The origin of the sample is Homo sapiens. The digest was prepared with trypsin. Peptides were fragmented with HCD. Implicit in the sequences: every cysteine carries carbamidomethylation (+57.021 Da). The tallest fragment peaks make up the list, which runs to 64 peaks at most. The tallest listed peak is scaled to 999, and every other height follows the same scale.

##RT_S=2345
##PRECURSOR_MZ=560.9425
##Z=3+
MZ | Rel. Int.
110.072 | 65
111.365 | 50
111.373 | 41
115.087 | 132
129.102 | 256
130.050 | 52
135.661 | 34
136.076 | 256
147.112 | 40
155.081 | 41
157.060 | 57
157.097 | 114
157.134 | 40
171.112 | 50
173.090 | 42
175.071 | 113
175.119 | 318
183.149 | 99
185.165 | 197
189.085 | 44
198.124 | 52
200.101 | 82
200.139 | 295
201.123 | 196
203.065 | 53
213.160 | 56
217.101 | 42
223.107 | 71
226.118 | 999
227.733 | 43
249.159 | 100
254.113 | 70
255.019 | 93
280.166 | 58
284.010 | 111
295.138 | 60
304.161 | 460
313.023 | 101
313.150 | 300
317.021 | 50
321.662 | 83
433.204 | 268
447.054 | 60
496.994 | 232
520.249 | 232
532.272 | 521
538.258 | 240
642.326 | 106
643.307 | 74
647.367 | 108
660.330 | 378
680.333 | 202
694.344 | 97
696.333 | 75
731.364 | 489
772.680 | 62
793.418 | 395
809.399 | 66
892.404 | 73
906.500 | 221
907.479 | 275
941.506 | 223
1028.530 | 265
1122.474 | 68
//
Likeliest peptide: DSPQPQSPLAQVQ[Deamidated]ER
Conf.: 99%
Formula: C70H113N21O27 | Theoretical neutral mass: 1679.8115 Da | Mass error: -3.5 ppm | Bonds covered: 9 of 14 | Source protein: Protein FAM170A (FAM170A, A1A519) | Observed mass: 1679.806 Da
Peaks accounted for:
| m/z | ion |
|---|---|
| 175.071 | a(2) |
| 175.119 | y(1) |
| 203.065 | b(2) |
| 295.138 | int(SPQ-H2O) |
| 304.161 | y(2) |
| 313.150 | int(SPQ) |
| 321.662 | y(5)-H2O²⁺ |
| 433.204 | y(3) |
| 532.272 | y(4) |
| 538.258 | int(PQPQS) |
| 642.326 | y(5)-H2O |
| 643.307 | y(5)-NH3 |
| 660.330 | y(5) |
| 731.364 | y(6) |
| 941.506 | y(8) |
| 1028.530 | y(9) |